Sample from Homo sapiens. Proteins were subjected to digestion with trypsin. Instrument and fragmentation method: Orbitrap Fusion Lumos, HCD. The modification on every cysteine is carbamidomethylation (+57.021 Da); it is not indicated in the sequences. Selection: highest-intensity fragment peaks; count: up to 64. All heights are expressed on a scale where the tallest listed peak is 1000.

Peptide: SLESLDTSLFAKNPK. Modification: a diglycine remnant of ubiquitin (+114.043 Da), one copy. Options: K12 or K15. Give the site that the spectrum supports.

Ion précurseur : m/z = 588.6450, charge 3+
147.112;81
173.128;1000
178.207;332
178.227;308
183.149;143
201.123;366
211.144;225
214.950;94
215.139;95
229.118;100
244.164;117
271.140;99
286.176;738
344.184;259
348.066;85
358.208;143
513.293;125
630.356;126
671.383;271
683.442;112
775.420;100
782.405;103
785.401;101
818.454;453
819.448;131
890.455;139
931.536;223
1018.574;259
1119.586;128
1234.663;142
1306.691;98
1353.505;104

Modification site K12, peptide SLESLDTSLFAK[GG]NPK. Take y1 at 147.112 and y2 at 244.164: this evidence fits K12 and not K15.

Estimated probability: 0.98
Peak labels: [(147.112, "y1"), (173.128, "a2"), (201.123, "b2"), (229.118, "LD internal"), (244.164, "y2"), (358.208, "y3"), (671.383, "y5"), (782.405, "y13++"), (818.454, "y6"), (931.536, "y7"), (1018.574, "y8")]